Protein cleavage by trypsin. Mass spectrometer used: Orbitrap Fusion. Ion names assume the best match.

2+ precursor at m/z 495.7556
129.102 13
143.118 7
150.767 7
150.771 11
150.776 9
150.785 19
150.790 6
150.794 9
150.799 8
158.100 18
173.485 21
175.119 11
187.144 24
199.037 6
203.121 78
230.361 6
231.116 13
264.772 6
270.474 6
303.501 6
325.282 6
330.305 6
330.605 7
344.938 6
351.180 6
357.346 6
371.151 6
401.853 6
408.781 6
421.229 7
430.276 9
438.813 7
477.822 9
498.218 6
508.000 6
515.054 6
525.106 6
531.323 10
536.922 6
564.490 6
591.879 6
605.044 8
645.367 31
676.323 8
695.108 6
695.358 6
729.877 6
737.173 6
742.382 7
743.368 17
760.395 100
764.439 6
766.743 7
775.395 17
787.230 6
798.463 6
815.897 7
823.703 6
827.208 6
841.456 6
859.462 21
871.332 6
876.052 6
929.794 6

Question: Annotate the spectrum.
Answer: y1+ = 175.119 | a2+ = 203.121 | b2+ = 231.116 | y8-H2O++ = 421.229 | y4+ = 430.276 | y5+ = 531.323 | y6+ = 645.367 | y7-H2O+ = 742.382 | y7-NH3+ = 743.368 | y7+ = 760.395 | y8-H2O+ = 841.456 | y8+ = 859.462

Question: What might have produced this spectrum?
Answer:
#1 MVDNTALAR (confidence 99%)

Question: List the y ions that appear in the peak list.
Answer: y1, y4, y5, y6, y7 and y8.

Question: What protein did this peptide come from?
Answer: asparagine--tRNA ligase (CHLRE_03g193800v5, A0A2K3DYJ4), residues 321 to 329.

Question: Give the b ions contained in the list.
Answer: b2.